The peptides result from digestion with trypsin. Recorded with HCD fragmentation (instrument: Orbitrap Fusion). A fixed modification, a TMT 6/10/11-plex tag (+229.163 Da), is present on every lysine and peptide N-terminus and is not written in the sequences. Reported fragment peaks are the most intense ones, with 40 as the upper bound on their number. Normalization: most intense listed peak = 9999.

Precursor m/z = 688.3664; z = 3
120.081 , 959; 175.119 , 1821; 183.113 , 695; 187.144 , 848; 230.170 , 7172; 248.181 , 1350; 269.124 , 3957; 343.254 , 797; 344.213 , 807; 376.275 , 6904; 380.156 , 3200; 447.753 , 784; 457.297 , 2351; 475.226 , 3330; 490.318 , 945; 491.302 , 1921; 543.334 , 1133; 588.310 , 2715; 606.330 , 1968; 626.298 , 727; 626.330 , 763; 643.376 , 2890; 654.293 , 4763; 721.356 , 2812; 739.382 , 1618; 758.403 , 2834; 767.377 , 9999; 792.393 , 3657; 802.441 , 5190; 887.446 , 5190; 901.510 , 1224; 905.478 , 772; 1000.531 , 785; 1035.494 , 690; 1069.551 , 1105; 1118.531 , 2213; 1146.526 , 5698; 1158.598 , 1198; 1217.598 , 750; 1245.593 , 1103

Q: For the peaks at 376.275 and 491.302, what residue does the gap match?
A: The gap comes to 115.027. The residue that fits is aspartate (D), residue mass 115.027.

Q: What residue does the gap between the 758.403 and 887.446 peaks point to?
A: The gap comes to 129.043. The residue that fits is glutamate (E), residue mass 129.043.

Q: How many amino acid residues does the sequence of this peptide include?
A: Length: 14 residues.

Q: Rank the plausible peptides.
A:
  NLWDEISAIADDDK (high)

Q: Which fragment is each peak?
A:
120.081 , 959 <?>; 175.119 , 1821 <?>; 183.113 , 695 <?>; 187.144 , 848 <?>; 230.170 , 7172 <whole tag>; 248.181 , 1350 <?>; 269.124 , 3957 <?>; 343.254 , 797 <?>; 344.213 , 807 <b1>; 376.275 , 6904 <y1>; 380.156 , 3200 <?>; 447.753 , 784 <?>; 457.297 , 2351 <b2>; 475.226 , 3330 <?>; 490.318 , 945 <?>; 491.302 , 1921 <y2>; 543.334 , 1133 <?>; 588.310 , 2715 <?>; 606.330 , 1968 <y3>; 626.298 , 727 <?>; 626.330 , 763 <?>; 643.376 , 2890 <b3>; 654.293 , 4763 <?>; 721.356 , 2812 <y4>; 739.382 , 1618 <?>; 758.403 , 2834 <b4>; 767.377 , 9999 <?>; 792.393 , 3657 <y5>; 802.441 , 5190 <?>; 887.446 , 5190 <b5>; 901.510 , 1224 <?>; 905.478 , 772 <y6>; 1000.531 , 785 <b6>; 1035.494 , 690 <?>; 1069.551 , 1105 <b7-H2O>; 1118.531 , 2213 <?>; 1146.526 , 5698 <?>; 1158.598 , 1198 <b8>; 1217.598 , 750 <?>; 1245.593 , 1103 <?>